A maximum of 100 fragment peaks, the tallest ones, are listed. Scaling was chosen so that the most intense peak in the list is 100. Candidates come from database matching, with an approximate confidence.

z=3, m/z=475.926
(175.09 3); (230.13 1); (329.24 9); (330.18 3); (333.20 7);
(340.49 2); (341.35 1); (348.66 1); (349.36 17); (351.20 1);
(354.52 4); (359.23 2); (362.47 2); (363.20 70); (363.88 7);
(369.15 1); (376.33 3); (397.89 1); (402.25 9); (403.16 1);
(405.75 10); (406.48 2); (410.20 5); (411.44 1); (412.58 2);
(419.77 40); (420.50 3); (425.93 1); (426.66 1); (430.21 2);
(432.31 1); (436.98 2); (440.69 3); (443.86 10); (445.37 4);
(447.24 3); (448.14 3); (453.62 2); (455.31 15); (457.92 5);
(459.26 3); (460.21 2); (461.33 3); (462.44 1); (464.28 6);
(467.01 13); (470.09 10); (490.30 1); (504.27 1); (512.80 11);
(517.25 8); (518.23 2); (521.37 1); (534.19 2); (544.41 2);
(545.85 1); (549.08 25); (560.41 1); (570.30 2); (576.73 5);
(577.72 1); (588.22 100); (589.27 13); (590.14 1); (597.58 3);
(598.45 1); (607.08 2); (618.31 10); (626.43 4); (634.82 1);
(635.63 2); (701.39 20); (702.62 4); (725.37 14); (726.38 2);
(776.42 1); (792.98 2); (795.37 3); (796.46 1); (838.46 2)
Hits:
- (tmt)-ETQHIADQVR (prob. 99%)
Bonds covered: 5 of 9 | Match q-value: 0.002 | From protein: Cystatin-B (CSTB, P04080) | Protein positions: 15-24 | Protein's organism: Homo sapiens | Specificity: one end was not made by the enzyme | Residues the ladder does not order: E1-H4, I5-A6
Marked peaks: 588.22 -> y5+ or b3+; 363.20 -> b4++; 419.77 -> y7++ or b5++; 701.39 -> y6+; 455.31 -> b6++; 725.37 -> b4+; 512.80 -> b7++; 470.09 -> prec-H2O+++; 402.25 -> y3+; 517.25 -> y4+; 576.73 -> b8++; 626.43 -> b9++; 175.09 -> y1+; 726.38 -> b4+ 13C; 518.23 -> y4+ 13C; 403.16 -> y3+ 13C

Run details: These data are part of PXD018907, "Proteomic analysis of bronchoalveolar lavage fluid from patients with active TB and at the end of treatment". The sample under study is from Homo sapiens. Proteolysis: trypsin. Setup: Orbitrap Fusion Lumos, CID. Expect fragment mass errors of up to 0.5 m/z.